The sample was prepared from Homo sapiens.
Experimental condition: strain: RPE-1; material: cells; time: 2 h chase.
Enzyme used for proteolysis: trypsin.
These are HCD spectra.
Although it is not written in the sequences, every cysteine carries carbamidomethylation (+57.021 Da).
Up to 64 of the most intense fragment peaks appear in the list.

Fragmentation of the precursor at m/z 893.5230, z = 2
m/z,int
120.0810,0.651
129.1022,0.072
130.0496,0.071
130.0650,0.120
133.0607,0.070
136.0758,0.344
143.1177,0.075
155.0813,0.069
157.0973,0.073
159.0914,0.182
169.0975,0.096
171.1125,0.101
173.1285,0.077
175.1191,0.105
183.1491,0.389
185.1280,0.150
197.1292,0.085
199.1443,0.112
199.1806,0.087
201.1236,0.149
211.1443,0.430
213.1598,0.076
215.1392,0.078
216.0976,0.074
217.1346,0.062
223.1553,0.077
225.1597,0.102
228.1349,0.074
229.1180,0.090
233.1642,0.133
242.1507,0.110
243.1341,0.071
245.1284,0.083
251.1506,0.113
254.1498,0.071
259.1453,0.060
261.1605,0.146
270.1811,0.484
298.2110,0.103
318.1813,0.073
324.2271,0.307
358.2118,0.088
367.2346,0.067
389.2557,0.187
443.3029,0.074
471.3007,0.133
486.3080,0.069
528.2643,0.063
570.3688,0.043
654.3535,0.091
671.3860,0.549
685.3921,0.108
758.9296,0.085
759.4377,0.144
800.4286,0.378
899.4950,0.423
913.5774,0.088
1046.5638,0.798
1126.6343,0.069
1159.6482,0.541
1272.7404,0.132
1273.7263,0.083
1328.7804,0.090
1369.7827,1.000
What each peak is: [(120.0810, "imm(F)"), (129.1022, "a2"), (143.1177, "int. GI-28"), (157.0973, "b2"), (171.1125, "int. GI"), (175.1191, "y1"), (183.1491, "int. PI-28"), (197.1292, "int. LT-18"), (201.1236, "int. VE-28"), (211.1443, "int. PI"), (215.1392, "int. LT"), (217.1346, "int. FP-28"), (228.1349, "int. NL"), (229.1180, "int. VE"), (233.1642, "int. IF-28"), (245.1284, "int. FP"), (261.1605, "int. IF"), (270.1811, "b3"), (318.1813, "int. GIF"), (324.2271, "int. PIL"), (358.2118, "int. IFP"), (471.3007, "int. IFPI"), (570.3688, "int. PILFV"), (654.3535, "y6-17"), (671.3860, "y6"), (685.3921, "y12^2"), (758.9296, "y13^2"), (759.4377, "y13^2+i"), (800.4286, "y7"), (899.4950, "y8"), (1046.5638, "y9"), (1159.6482, "y10"), (1272.7404, "y11"), (1369.7827, "y12")]
Best candidate: VGIFPILFVEPNLTAR (0.99)
Chemical formula: C86H136N20O21
Calculated mass: 1785.0189 Da
Explained intensity: 73%
Taxon: Homo sapiens
Neutral mass: 1785.031 Da
Order not shown by the fragments: V1-G2, P11-A15